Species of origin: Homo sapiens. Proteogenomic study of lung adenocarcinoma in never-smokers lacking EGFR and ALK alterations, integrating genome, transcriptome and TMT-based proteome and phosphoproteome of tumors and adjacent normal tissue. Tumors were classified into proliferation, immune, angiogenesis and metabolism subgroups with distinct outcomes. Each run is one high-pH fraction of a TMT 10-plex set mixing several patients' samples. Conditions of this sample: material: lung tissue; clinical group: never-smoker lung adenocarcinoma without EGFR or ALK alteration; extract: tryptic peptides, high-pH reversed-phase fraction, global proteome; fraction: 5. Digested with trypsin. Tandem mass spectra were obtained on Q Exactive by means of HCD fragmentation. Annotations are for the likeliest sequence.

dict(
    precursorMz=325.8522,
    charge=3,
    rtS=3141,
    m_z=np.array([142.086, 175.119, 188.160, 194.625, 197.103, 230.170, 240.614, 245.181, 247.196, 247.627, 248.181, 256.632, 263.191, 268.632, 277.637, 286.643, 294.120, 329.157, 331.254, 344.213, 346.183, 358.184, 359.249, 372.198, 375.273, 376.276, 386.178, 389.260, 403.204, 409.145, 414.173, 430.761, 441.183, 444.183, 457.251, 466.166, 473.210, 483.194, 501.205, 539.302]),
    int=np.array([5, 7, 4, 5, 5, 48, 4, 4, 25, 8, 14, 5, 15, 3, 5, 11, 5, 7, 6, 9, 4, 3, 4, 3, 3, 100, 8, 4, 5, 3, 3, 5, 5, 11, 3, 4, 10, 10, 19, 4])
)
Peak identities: 376.276: y1+ +K(tmt), 430.761: y6++, 329.157: b3+ +DGR, 444.183: b4+ +D, 501.205: b5+ +G, 359.249: y1-NH3+, 483.194: b5-H2O+, 473.210: a5+, 386.178: internal-GRDG, 230.170: whole tag
Candidate: DGRDGVK(tmt)
Match probability: 0.98
Lower-ranked matches: none in contention
Elemental formula: C37[13C]4H71N12[15N]O14 | Source protein: Pulmonary surfactant-associated protein A2 (SFTPA2, Q8IWL1) | Position in protein: 45-51 | Protein's organism: Homo sapiens